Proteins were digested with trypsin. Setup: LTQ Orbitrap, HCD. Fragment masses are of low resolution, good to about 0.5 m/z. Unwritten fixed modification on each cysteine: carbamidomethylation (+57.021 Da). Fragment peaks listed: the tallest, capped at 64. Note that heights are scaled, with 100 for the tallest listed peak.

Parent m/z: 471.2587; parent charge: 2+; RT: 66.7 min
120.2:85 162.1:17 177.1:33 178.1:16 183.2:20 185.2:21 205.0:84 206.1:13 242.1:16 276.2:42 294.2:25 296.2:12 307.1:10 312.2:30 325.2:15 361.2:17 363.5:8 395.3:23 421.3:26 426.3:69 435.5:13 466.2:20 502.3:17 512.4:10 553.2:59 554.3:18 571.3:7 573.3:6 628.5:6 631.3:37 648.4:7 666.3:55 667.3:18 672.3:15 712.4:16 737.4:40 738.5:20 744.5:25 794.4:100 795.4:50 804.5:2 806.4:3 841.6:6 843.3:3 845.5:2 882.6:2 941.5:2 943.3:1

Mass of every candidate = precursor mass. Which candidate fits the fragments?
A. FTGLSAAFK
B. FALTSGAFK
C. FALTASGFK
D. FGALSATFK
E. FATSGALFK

FGALSATFK, listed as D. Series b and y, matched ions: 4 for A, 4 for B, 4 for C, 10 for D and 4 for E.

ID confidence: near certain, 99%
Marked peaks: a_2 177.1, b_2 205.0, b_3 or y_2-H2O 276.2, y_2 294.2, a_4 361.2, y_3 395.3, y_4 466.2, y_5 553.2, y_5 M+1 554.3, y_6 666.3, y_6 M+1 667.3, y_7 737.4, y_7 M+1 738.5, y_8 794.4